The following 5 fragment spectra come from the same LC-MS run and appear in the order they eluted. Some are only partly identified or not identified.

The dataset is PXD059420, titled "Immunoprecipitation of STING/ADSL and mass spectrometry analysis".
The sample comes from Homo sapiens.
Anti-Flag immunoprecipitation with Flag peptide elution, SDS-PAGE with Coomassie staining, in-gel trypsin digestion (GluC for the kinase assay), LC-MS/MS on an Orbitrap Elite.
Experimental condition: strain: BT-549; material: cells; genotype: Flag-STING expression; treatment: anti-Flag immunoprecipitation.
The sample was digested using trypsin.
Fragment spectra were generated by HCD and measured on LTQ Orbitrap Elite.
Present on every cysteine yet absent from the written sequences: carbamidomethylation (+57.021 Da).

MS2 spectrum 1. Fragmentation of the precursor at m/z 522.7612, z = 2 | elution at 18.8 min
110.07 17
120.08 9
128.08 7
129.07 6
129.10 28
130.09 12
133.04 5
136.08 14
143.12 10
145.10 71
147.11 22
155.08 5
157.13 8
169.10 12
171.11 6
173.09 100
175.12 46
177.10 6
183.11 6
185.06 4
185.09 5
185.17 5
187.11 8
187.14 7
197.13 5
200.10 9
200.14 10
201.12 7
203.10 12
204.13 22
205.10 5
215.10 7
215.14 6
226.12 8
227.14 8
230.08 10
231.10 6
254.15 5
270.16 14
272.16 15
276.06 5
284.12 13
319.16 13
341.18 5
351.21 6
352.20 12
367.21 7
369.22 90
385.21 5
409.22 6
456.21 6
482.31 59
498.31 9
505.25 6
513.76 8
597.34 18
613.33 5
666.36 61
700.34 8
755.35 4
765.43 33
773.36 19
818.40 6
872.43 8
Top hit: unassigned

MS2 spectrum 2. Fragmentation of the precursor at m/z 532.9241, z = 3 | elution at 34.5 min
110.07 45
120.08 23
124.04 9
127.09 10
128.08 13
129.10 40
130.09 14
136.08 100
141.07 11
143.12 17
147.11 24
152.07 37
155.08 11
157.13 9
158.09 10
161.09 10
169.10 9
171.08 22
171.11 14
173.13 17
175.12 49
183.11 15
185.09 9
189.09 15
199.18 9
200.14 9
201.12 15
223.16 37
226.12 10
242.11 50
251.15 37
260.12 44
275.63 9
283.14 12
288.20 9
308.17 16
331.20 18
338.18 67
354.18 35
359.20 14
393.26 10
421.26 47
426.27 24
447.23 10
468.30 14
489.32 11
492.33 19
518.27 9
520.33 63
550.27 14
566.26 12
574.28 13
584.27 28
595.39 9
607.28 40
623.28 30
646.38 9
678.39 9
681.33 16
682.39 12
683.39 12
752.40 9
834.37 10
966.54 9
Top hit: HIGLVYSGM(ox)GP(ox)DYR (tentative, 60%) or other (tentative, 40%)
Matched peaks: y1+ +R 175.12; y2+ +Y 338.18; y4+ +P(ox)D 566.26; y5+ +G 623.28; b2+ +HI 251.15; b3+ +G 308.17; b4+ +L 421.26; b5+ +V 520.33; b6+ +Y 683.39; y1-NH3+ 158.09; a2+ 223.16; a4+ 393.26; a5+ 492.33; Imm-H 110.07; Imm-Y 136.08

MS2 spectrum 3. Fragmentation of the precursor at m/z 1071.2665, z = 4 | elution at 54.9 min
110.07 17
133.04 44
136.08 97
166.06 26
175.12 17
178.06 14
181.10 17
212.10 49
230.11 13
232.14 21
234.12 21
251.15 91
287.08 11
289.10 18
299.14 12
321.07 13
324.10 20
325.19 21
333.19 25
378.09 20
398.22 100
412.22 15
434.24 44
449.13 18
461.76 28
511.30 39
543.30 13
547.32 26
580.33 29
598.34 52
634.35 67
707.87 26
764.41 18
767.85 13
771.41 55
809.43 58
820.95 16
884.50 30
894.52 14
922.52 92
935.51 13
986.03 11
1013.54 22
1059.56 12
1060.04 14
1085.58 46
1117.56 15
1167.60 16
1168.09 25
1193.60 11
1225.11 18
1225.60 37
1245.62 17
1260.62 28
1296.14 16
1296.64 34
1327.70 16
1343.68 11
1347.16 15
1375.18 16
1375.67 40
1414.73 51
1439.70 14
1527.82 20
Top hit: no confident match

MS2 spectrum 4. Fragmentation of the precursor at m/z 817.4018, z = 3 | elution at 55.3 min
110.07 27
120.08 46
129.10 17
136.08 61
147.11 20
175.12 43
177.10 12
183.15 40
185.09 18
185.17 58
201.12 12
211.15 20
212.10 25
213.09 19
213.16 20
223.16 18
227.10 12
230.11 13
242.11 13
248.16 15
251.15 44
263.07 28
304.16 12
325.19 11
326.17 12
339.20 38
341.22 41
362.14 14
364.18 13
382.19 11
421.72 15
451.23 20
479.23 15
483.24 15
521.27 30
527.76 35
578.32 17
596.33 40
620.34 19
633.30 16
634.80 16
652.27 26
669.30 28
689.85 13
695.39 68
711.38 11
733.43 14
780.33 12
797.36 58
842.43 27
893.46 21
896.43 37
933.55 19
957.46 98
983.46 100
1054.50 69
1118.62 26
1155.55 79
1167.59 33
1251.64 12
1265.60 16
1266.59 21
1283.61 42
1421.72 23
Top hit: HLMTLVM(ox)DPLQTASVQW(diox)FER (fairly confident, 90%)
Calculated mass: 2449.1770 Da
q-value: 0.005
Protein's organism: Homo sapiens
Matched peaks: y1+ +R 175.12; y2+ +E 304.16; y3+ +F 451.23; y4+ +W(diox) 669.30; y5+ +Q 797.36; y6+ +V 896.43; y7+ +S 983.46; y9+ +TA 1155.55; y10+ +Q 1283.61; b2+ +HL 251.15; b3+ +M 382.19; b4+ +T 483.24; b5+ +L 596.33; b6+ +V 695.39; b7+ +M(ox) 842.43; b7++ 421.72; b8+ +D 957.46; b8++ 479.23; b9+ +P 1054.50; b9++ 527.76; b10+ +L 1167.59; y4-NH3+ 652.27; y5-NH3+ 780.33; y10-H2O+ 1265.60; y10-NH3+ 1266.59; y10-H2O++ 633.30; b3-H2O+ 364.18; b5-H2O+ 578.32; b8-CH4SO+ 893.46; b12-H2O++ 689.85; a2+ 223.16; int PL-CO 183.15; int DP-CO 185.09; int LV-CO 185.17; int PL 211.15; int QT-H2O 212.10; int DP 213.09; int LV 213.16; int QT 230.11; int M(ox)D 263.07; int DPL 326.17; int PLQ 339.20; int VM(ox)D 362.14; Imm-H 110.07; Imm-F 120.08

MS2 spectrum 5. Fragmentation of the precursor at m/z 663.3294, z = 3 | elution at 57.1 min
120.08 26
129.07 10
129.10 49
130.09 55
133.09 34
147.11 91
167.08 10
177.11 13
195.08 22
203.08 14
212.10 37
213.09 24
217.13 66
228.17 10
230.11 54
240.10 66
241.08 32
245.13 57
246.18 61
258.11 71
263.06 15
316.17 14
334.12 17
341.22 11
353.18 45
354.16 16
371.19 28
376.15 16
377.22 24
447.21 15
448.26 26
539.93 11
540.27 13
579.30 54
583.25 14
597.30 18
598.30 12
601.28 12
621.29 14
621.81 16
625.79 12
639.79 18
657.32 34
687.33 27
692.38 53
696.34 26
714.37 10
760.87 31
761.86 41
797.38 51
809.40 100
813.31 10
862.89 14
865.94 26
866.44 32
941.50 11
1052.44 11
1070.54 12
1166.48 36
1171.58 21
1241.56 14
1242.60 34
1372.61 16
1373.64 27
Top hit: QELPFMATENIIMAMVK, carrying a sodium ion in place of a proton (+21.982 Da) at an undetermined site (fairly confident, 90%)
Protein's organism: Homo sapiens
Matched peaks: y1+ +K 147.11; y2+ +V 246.18; y3+ +M 377.22; y4+ +A 448.26; y5+ +M 579.30; y6+ +I 692.38; y9+ +E(na)NI 1070.54; y10+ +T 1171.58; y12++ +MA 687.33; y13++ +F 760.87; y14++ +P 809.40; y14+++ 539.93; y15++ +L 865.94; b2+ +QE 258.11; b3+ +L 371.19; y1-H2O+ 129.10; y1-NH3+ 130.09; y2-H2O+ 228.17; b2-H2O+ 240.10; b2-NH3+ 241.08; b3-H2O+ 353.18; b3-NH3+ 354.16; b5-H2O+ 597.30; b9-NH3+ 1052.44; b10-NH3+ 1166.48; a2+ 230.11; p-H2O+++ 657.32; int MA 203.08; int PF-CO 217.13; int PF 245.13; int IMA 316.17; int MAM 334.12; int NII 341.22; int PFMA 447.21; Imm-F 120.08; y14+++ iso1 540.27; y15++ iso1 866.44